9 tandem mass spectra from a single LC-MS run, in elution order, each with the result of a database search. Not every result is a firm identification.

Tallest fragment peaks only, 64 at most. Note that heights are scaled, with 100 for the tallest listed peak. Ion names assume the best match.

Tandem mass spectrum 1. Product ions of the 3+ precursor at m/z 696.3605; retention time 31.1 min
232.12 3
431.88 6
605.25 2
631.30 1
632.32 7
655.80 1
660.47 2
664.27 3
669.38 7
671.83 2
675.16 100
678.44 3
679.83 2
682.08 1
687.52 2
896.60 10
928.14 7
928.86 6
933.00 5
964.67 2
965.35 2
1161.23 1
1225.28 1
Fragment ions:
431.88: y6²⁺
928.86: b12²⁺
232.12: y2
687.52: y4-NH3
965.35: b6-NH3
Leading candidate: (tmt)-QQFM(ox)TTQDASK(tmt)DGR (toss-up)

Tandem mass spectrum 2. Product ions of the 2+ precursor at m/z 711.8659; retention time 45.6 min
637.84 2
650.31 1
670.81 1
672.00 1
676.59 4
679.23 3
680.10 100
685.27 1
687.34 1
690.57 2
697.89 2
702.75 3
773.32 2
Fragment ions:
773.32: y7
Leading candidate: (tmt)-GSM(ox)EAGPYLPR (toss-up)

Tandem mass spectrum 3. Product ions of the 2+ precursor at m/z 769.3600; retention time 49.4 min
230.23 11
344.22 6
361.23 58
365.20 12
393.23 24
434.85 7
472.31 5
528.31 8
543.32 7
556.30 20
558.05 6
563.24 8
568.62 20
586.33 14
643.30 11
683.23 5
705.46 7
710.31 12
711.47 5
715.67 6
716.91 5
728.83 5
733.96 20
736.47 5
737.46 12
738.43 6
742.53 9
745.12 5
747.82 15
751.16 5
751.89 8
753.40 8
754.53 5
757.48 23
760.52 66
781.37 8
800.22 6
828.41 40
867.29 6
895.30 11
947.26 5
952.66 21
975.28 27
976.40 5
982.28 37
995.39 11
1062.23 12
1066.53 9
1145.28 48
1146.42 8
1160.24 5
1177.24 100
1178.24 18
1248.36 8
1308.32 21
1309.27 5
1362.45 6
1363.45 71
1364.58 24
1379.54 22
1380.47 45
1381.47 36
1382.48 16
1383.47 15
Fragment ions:
1177.24: b8
1363.45: b10
760.52: parent-H2O²⁺
361.23: y3
1145.28: y10
828.41: b5
982.28: y9
975.28: b6
1364.58: b10 13C
393.23: b1
757.48: b4
556.30: b2
1178.24: b8 13C
365.20: a1
1062.23: b7
710.31: y6
895.30: y8
643.30: b3
528.31: a2
1248.36: b9
1146.42: y10 13C
781.37: y7
563.24: y5
344.22: y3-NH3
711.47: y6 13C
976.40: b6 13C
Leading candidate: (tmt)-YYSNAFSDADR (near certain)
Mass error: +0.4 ppm
Bonds covered: 10 of 10

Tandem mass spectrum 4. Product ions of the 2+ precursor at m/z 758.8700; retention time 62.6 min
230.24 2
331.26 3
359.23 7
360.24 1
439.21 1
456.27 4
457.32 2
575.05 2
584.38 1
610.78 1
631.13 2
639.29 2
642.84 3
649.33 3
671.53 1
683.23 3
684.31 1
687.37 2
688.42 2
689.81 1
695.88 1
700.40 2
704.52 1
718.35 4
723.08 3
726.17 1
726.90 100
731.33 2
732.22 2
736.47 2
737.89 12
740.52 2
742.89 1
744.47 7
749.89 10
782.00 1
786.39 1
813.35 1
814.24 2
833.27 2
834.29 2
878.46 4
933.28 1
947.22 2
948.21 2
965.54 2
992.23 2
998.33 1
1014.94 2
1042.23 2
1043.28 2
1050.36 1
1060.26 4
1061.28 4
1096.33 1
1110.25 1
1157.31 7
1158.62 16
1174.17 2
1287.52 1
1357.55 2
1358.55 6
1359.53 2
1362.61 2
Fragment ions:
749.89: parent-H2O²⁺
878.46: b5
639.29: y5
965.54: b6
731.33: b4-H2O
Leading candidate: (tmt)-INYEESMM(ox)VR (likely); else (tmt)-INYEESM(ox)MVR (long shot)

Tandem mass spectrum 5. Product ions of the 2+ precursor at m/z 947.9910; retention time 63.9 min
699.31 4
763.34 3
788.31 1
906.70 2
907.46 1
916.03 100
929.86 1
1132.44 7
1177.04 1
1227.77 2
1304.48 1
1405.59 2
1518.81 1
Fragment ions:
1132.44: y11
763.34: b5
1405.59: y14
Leading candidate: (tmt)-M(ox)ITGDSQETAVAIASR (very likely)
Mass error: +0.3 ppm
Bonds covered: 2 of 15

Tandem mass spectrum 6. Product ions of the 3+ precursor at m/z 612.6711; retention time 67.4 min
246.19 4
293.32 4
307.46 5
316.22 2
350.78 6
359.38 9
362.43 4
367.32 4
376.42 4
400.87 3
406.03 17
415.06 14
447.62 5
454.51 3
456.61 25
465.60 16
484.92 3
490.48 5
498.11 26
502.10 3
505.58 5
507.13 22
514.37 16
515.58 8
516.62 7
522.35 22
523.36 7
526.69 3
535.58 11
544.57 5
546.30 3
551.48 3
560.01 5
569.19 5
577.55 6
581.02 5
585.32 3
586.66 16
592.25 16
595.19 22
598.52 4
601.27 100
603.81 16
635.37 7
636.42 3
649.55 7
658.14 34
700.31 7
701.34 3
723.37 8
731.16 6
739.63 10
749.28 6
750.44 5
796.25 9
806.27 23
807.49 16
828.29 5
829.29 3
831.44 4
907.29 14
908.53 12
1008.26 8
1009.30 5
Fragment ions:
601.27: b9²⁺
658.14: b10²⁺
806.27: y7
595.19: b3-H2O
522.35: y4
514.37: b2
465.60: b6²⁺
592.25: b9-H2O²⁺
907.29: y8
415.06: b5²⁺
739.63: b11²⁺
359.38: y3
796.25: b12²⁺
523.36: y4 13C
635.37: y5
700.31: b4
749.28: y6
828.29: b5
367.32: b1
831.44: b13²⁺
246.19: y2
585.32: a3
636.42: y5 13C
829.29: b5 13C
701.34: b4 13C
Leading candidate: (tmt)-HFVSQTTGNLYIAR (near certain)
Mass error: +1.2 ppm
Bonds covered: 12 of 13

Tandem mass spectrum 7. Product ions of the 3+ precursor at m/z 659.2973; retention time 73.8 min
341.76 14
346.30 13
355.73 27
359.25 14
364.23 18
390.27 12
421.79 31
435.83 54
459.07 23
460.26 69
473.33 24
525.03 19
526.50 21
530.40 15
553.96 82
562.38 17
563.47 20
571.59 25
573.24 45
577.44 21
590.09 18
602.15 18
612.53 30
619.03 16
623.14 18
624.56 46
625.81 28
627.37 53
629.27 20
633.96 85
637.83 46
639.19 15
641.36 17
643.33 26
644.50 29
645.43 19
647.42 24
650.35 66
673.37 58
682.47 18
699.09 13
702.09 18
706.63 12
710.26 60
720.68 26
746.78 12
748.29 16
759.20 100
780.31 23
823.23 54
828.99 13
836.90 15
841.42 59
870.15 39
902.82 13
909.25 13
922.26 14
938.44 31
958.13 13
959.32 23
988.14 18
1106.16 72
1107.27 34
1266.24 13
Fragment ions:
759.20: y11²⁺
633.96: y9²⁺
553.96: y8²⁺
1106.16: y8
460.26: b2
710.26: b4
823.23: y6
435.83: b5²⁺
573.24: b3
870.15: b5
1107.27: y8 13C
355.73: b4²⁺
577.44: b7²⁺
702.09: y10²⁺
562.38: y4
1266.24: y9
Leading candidate: (tmt)-DDLHC(cam)PWC(cam)TLNC(cam)R (near certain)
Mass error: -0.0 ppm
Bonds covered: 6 of 12

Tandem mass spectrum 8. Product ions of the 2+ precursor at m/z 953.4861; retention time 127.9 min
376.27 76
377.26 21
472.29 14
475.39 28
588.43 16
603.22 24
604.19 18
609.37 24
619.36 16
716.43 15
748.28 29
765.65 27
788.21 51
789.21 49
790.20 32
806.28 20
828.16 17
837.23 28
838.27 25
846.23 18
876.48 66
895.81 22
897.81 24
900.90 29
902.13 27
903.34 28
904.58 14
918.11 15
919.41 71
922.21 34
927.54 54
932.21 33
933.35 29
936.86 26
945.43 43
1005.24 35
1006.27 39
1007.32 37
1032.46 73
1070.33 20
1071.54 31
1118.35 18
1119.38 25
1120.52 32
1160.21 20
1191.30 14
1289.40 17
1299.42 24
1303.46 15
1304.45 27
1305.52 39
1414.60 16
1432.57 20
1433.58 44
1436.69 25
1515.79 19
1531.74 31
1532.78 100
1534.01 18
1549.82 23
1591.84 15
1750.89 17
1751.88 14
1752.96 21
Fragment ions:
376.27: y1
788.21: b7
945.43: parent-NH3²⁺
1005.24: y6
475.39: y2
603.22: b5
377.26: y1 13C
1118.35: y7
1414.60: b12-NH3
588.43: y3
716.43: y4
1303.46: y9
Leading candidate: (ac)-AM(ox)DQVNALC(cam)EQLVK(tmt) (near certain)
Mass error: +2.0 ppm
Bonds covered: 7 of 13

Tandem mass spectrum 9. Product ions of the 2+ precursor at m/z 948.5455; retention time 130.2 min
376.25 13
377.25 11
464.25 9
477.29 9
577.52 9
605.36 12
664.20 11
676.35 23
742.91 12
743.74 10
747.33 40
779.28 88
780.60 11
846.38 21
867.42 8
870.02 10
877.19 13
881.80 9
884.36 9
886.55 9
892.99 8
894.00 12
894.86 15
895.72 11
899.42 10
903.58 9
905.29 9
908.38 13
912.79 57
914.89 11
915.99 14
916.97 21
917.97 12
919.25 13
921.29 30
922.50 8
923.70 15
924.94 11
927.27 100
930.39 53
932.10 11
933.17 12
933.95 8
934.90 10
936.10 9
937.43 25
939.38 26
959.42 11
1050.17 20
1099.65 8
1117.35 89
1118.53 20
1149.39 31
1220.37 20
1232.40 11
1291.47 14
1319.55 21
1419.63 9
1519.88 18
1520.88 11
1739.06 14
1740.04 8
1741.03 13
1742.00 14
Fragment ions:
1117.35: y9
779.28: b5
747.33: y5
1149.39: b9
939.38: parent-H2O²⁺
937.43: b7
676.35: y4
1319.55: y11
846.38: y6
1220.37: b10
1118.53: y9 13C
1519.88: y13
1291.47: b11
376.25: y1
919.25: b7-H2O
605.36: y3
1232.40: y10
959.42: y7
664.20: b4
1520.88: y13 13C
477.29: y2
464.25: b2
1419.63: b12
1099.65: y9-H2O
Leading candidate: (tmt)-FSLSDGTLVAAQTK(tmt) (near certain)
Mass error: -0.3 ppm
Bonds covered: 12 of 13

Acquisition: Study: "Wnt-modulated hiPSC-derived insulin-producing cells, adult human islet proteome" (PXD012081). The sample derives from Homo sapiens. Sample details: run type: fraction series; material: hiPSC-derived pancreatic endocrine cells and adult pancreatic islets (mixed in TMT pool); extract: basic pH reversed-phase peptide fraction. The sample was digested using trypsin. Fragmentation was carried out by CID, with Orbitrap Fusion as the instrument. Fragment masses are of low resolution, good to about 0.5 m/z.